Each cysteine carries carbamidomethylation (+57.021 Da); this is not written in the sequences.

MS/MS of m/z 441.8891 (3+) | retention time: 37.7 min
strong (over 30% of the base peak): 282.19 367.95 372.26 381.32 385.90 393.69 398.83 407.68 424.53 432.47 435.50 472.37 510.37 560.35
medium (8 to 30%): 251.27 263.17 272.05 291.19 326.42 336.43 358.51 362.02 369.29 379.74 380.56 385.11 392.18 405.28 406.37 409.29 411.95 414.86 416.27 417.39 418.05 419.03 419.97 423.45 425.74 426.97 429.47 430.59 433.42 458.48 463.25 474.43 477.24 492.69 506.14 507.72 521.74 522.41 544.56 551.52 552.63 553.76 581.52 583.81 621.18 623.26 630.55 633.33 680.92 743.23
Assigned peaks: [(282.19, "y2"), (372.26, "b7 2+"), (381.32, "y3"), (407.68, "b8 2+"), (463.25, "y8 2+ or b9-H2O 2+"), (472.37, "b9 2+"), (510.37, "y4"), (521.74, "b10 2+"), (560.35, "y10 2+"), (581.52, "y5"), (743.23, "b7")]
Putative peptide: GFGHLCAAEVTR[+6.0201]
Probability: 99%
Modified residues: a heavy SILAC label on R12
Formula: C50[13C]6H88N18O17S
Mass error: -3.2 ppm
Intensity explained: 31%
Bond coverage: 5 of 11
Protein: StAR-related lipid transfer protein 13 (Stard13, Q923Q2)
Protein positions: 1085-1096
Taxon: Mus musculus
Measured neutral mass: 1322.645 Da

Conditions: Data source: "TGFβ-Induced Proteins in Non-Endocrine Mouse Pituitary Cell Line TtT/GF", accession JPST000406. Source species: Mus musculus. Recorded for this sample: strain: TtT/GF; material: cultured cells; silac mix: vehicle (light) and TGFβ (heavy); fraction: fraction 15. The digestion used trypsin. The mass spectrometer used for acquisition was LTQ Orbitrap. Fragment m/z values are accurate only to about 0.5.